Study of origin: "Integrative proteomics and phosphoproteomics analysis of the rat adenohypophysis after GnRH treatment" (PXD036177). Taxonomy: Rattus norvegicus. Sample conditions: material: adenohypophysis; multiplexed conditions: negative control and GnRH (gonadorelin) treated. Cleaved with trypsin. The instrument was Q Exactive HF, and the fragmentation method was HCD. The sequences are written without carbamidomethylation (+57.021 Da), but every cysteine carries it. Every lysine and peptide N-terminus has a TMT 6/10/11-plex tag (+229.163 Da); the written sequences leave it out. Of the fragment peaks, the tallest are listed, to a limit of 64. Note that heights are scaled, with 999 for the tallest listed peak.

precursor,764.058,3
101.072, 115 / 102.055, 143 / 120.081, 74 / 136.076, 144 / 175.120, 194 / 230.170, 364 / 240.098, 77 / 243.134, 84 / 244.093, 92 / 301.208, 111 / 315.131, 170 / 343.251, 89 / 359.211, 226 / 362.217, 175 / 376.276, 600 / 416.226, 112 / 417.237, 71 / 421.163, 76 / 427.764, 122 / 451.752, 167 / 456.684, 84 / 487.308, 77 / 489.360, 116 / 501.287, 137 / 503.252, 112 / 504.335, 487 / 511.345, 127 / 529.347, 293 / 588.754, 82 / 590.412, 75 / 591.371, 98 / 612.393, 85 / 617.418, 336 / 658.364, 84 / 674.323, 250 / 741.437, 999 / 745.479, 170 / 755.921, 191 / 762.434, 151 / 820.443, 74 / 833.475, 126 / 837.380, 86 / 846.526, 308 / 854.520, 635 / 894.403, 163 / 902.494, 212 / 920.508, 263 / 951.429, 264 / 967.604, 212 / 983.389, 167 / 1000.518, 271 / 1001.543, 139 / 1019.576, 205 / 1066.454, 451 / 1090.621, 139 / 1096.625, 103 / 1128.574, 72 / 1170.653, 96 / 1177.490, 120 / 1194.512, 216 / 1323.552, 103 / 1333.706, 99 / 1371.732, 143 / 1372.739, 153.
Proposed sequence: APITELLEQN(+0.98)GGYGNSGPSR (near certain)
Elemental formula: C95[13C]4H157N26[15N]O35; Explained intensity: 42%; Bonds covered: 15 of 19; Species: Rattus norvegicus; Observed mass: 2289.152 Da
Peak assignments:
741.437 b(5)
854.520 b(6)
1066.454 y(11)
230.170 cleaved tag
951.429 y(10)
674.323 y(7)
1194.512 y(12)
967.604 b(7)
175.120 y(1)
894.403 y(9)
136.076 imm. Y
102.055 imm. E
511.345 b(3)
1177.490 y(12)-NH3
101.072 imm. Q
416.226 y(4)
503.252 y(5)
301.208 b(1)
1323.552 y(13)
837.380 y(8)
612.393 b(4)
588.754 y(12)-H2O^2